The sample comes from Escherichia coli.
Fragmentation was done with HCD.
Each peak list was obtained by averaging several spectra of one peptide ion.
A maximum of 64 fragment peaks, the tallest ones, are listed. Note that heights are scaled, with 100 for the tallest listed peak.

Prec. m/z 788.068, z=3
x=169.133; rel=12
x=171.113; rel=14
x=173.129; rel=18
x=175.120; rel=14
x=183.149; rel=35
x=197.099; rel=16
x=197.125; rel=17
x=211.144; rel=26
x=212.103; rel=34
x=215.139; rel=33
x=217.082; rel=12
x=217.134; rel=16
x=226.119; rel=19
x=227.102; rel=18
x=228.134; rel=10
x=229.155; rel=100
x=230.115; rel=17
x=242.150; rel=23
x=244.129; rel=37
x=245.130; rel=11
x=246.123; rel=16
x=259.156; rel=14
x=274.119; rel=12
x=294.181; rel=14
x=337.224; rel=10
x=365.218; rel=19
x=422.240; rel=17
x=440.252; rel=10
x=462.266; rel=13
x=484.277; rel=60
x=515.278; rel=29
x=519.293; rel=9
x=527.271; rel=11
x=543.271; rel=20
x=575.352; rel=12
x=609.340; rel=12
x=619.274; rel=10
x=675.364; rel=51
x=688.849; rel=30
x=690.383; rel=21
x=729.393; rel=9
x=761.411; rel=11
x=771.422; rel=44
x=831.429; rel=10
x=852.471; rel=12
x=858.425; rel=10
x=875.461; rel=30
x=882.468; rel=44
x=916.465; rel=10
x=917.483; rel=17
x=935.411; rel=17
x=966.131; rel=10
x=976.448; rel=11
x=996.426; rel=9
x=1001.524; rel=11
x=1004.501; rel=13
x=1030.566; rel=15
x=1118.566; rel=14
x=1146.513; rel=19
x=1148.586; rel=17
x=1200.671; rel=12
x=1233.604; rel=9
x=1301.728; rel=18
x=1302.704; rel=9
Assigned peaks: 175.120: y(1) +R; 462.266: y(4) +SSL; 575.352: y(5) +I; 690.383: y(6) +D; 761.411: y(7) +A; 875.461: y(8) +N; 1004.501: y(9) +E; 171.113: b(2) +LG; 228.134: b(3) +G; 619.274: b(6) +DEF; 831.429: b(8) +LV; 858.425: y(8)-NH3; 1001.524: y(18)-H2O(2+)
Peptide: LGGDEFLVVSLNNENADISSLR (very high, 99%)
Modified residues: none; Matched intensity: 14%; Bonds covered: 11 of 21